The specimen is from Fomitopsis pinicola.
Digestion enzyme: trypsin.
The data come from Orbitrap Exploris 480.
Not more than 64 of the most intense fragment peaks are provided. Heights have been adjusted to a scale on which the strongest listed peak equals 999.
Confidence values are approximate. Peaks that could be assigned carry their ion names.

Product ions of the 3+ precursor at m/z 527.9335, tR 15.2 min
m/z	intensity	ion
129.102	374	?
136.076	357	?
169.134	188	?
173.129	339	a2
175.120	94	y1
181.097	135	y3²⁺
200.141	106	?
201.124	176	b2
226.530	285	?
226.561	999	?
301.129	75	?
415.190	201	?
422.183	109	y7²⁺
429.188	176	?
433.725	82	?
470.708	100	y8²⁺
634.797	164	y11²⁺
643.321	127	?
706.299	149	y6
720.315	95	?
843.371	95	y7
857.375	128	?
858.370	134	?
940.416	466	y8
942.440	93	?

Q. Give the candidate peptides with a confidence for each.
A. ISIAKEPHDETGER
Chance of being right: 0.99